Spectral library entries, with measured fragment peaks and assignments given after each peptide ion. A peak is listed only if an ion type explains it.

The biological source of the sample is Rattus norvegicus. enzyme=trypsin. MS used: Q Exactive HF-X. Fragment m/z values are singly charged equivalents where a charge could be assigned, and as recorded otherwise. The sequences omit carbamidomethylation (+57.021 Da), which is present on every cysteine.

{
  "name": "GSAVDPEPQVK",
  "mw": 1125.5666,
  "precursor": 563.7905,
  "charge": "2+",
  "peaks": [[101.072, 3, "immonium Q"], [102.055, 8, "immonium E"], [117.066, 4, "a2"], [127.051, 4, "b2-H2O"], [129.103, 14, "y1-H2O"], [130.087, 9, "y1-NH3"], [143.118, 20, "internal AV-CO"], [145.061, 7, "b2"], [147.113, 13, "y1"], [171.113, 11, "internal AV"], [187.108, 3, "internal VD-CO"], [198.087, 71, "b3-H2O"], [215.103, 4, "internal VD"], [216.098, 24, "b3"], [226.120, 23, "internal PQ"], [246.182, 8, "y2"], [286.142, 8, "internal AVD"], [287.172, 13, "a4"], [315.166, 5, "b4"], [325.187, 21, "internal PQV"], [412.183, 3, "b5-H2O"], [452.218, 6, "internal PEPQ"], [471.293, 100, "y4"], [551.286, 10, "internal PEPQV"], [582.327, 6, "y5-H2O"], [600.337, 4, "y5"], [697.388, 93, "y6"], [812.416, 25, "y7"], [911.490, 5, "y8"]]
}
P(correct): 0.99

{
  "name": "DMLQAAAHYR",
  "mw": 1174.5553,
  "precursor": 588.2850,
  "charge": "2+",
  "peaks": [[101.071, 22, "immonium Q"], [104.053, 25, "immonium M"], [110.072, 32, "immonium H"], [112.087, 5, "immonium R-NH3"], [136.076, 55, "immonium Y"], [158.092, 5, "y1-NH3"], [175.119, 43, "y1"], [209.102, 5, "internal AH"], [219.080, 98, "a2"], [242.150, 24, "internal LQ"], [247.074, 80, "b2"], [338.182, 17, "y2"], [351.176, 5, "internal AAAH"], [360.159, 15, "b3"], [546.282, 30, "y4"], [600.291, 5, "y5-NH3"], [617.317, 53, "y5"], [671.328, 9, "y6-NH3"], [688.352, 100, "y6"], [799.387, 41, "y7-NH3"], [816.410, 73, "y7"], [912.469, 6, "y8-NH3"], [929.501, 21, "y8"]]
}
P(correct): 0.99